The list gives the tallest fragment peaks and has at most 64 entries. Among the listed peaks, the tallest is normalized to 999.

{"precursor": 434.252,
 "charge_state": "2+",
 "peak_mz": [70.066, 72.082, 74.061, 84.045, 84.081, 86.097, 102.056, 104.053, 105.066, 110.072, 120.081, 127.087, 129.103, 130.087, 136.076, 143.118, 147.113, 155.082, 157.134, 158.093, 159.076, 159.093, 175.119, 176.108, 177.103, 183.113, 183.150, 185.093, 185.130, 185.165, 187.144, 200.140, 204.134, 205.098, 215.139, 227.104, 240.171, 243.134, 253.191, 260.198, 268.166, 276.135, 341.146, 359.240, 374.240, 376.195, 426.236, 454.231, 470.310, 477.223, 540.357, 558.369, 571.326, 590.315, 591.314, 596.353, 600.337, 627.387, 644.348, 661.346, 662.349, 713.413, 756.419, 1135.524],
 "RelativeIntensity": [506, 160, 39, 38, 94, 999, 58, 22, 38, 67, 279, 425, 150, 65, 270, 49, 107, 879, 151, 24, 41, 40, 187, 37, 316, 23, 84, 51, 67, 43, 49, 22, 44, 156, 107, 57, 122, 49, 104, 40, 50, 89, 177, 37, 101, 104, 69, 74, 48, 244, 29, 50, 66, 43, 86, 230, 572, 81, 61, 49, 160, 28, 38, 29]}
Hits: {"GPIPENLK": 0.98}
Modified residues: none
Matched intensity: 53%
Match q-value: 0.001
Protein: tyrosinase (SMACR_01459, A0A8S8ZTB1)
Protein positions: 563-570
Species: Sordaria macrospora
Order not fixed by the main ion series: G1-P2, P4-E5
Peaks accounted for: 147.113 -> y1 | 260.198 -> y2 | 374.240 -> y3 | 600.337 -> y5 | 155.082 -> b2 | 268.166 -> b3 | 129.103 -> y1-H2O | 130.087 -> y1-NH3 | 127.087 -> a2 | 240.171 -> a3 | 227.104 -> PE internal | 341.146 -> PEN internal | 454.231 -> IPEN internal | 70.066 -> Imm-P | 84.045 -> Imm-E-H2O | 84.081 -> Imm-K-NH3 | 86.097 -> Imm-L/I | 102.056 -> Imm-E

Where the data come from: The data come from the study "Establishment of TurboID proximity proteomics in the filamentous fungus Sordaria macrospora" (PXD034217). Sampled organism(s): Sordaria macrospora. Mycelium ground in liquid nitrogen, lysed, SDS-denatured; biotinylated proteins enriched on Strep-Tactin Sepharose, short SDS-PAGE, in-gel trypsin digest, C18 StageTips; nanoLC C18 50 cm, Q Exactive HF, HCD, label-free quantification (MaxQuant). Experimental condition: material: mycelium; medium: Sordaria Westergaard's medium with 50 nM biotin and 40 mg/L arginine; time: 4 days growth; treatment: biotin boost 10 µM, 30 min; extract: biotin affinity purification (Strep-Tactin). Proteolytic enzyme: trypsin. The spectra were recorded on Q Exactive HF. Fragment peaks have been charge-reduced to 1+ wherever their charge could be determined.